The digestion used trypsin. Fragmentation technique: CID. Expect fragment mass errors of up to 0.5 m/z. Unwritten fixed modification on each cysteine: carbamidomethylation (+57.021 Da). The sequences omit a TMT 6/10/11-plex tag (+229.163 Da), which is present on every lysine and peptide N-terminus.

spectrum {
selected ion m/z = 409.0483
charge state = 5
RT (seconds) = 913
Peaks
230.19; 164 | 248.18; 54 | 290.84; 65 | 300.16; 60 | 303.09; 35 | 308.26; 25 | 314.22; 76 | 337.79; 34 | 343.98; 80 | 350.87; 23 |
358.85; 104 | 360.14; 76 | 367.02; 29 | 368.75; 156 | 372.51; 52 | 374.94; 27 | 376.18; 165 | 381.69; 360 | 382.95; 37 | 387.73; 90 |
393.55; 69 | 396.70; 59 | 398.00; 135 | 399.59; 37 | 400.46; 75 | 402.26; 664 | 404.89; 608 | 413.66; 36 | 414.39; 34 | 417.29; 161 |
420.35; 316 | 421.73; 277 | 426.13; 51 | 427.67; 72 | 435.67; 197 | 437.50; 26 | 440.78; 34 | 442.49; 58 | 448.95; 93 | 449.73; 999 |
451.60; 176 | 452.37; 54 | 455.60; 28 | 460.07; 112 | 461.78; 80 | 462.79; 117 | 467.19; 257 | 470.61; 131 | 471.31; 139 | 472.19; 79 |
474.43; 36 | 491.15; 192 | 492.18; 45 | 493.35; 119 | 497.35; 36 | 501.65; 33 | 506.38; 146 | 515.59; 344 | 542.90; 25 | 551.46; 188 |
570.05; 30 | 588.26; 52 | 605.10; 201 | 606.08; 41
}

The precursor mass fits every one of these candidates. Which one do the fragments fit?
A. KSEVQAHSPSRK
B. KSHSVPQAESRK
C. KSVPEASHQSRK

Best fit: A

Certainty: very likely
Peaks accounted for:
y4(2+) 358.85
y1 376.18
b3(2+) or y5(2+) 402.26
y7(2+) 506.38
b6(2+) 551.46